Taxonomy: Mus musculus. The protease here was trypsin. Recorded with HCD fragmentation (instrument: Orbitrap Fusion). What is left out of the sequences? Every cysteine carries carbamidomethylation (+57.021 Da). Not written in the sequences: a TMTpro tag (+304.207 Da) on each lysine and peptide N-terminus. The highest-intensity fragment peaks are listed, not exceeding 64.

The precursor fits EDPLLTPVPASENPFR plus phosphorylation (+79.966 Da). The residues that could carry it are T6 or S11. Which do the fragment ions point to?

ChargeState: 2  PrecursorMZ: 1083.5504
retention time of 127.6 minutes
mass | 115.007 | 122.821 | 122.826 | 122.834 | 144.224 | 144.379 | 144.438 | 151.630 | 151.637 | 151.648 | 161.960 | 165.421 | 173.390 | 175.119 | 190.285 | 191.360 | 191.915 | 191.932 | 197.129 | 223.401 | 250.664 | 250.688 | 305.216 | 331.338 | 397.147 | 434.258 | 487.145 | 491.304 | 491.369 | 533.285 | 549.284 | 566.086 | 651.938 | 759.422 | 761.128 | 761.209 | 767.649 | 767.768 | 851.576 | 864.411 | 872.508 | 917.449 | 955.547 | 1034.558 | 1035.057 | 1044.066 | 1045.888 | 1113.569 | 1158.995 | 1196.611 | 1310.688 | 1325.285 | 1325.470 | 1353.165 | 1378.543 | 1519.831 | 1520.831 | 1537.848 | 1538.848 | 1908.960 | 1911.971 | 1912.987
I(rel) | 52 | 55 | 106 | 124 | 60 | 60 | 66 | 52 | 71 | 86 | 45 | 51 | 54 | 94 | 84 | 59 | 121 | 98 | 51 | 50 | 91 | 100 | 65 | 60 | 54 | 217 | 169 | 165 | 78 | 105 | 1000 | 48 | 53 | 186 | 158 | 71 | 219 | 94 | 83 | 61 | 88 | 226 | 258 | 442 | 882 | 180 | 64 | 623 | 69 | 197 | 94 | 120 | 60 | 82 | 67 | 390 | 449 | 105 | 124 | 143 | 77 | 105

T6 bears the modification, and the peptide is EDPLLT(ph)PVPASENPFR. The evidence from y8 at 917.449 and y10 at 1113.569 fits T6 and not S11.

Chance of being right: 99%
Peaks accounted for:
ion	m/z
y1	175.119
int PV	197.129
cleaved tag	305.216
b1	434.258
y4	533.285
b2	549.284
b4	759.422
b5	872.508
y8	917.449
b6-H3PO4	955.547
prec-H3PO4^2+	1034.558
prec-H3PO4^2+ M+1	1035.057
y10	1113.569
y11-H3PO4	1196.611
y14-H3PO4	1519.831
y14-H3PO4 M+1	1520.831